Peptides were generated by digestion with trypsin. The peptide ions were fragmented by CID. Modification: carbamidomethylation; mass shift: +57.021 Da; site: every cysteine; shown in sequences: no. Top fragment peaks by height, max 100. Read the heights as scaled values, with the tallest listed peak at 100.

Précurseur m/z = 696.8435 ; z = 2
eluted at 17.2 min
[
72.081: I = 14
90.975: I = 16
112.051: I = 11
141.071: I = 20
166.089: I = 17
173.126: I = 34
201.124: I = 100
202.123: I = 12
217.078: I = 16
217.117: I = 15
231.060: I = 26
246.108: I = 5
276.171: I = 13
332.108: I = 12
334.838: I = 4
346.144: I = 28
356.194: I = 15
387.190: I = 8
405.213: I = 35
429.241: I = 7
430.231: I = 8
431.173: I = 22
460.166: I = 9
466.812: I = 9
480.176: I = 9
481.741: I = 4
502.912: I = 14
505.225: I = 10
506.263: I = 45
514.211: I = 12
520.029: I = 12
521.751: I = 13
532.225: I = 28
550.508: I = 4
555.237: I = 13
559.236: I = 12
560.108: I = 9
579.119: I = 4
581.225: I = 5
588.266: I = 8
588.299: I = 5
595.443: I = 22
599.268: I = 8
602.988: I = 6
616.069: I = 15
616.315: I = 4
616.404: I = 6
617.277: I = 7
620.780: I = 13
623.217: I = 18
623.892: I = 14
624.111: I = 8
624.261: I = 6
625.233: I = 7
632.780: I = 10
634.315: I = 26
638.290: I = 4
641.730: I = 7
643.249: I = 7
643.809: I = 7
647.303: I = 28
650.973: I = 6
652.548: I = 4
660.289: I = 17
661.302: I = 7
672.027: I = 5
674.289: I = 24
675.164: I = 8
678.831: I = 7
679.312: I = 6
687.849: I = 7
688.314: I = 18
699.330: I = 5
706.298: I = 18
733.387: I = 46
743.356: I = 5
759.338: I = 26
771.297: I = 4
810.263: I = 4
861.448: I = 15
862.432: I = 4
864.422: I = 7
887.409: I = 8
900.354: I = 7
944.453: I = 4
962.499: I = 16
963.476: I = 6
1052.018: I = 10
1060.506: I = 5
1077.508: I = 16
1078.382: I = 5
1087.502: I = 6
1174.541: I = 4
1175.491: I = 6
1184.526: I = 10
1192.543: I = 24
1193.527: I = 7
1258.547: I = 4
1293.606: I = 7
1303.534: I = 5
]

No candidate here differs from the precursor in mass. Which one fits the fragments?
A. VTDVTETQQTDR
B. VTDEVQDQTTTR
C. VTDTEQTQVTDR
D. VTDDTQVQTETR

The peptide is VTDDTQVQTETR (D). b and y ions matched: 5 for A, 6 for B, 6 for C and 18 for D.

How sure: strong, 90%
Peaks accounted for: {"y2": 276.17, "y3": 405.21, "y4": 506.26, "y5": 634.32, "y6": 733.39, "y7": 861.45, "y8": 962.50, "y8++": 481.74, "y9": 1077.51, "y10": 1192.54, "y11": 1293.61, "y11++": 647.30, "b2": 201.12, "b4": 431.17, "b5": 532.23, "b6": 660.29, "b7": 759.34, "b8": 887.41, "y5-H2O": 616.32, "y9-NH3": 1060.51, "y10-H2O": 1174.54, "y10-NH3++": 588.27, "y11-H2O++": 638.29, "b5-H2O": 514.21, "b6-NH3": 643.25, "a2": 173.13, "precursor-NH3++": 688.31, "internal DD": 231.06, "internal TDD": 332.11, "internal QVQ": 356.19, "internal DDTQ": 460.17, "immonium V": 72.08}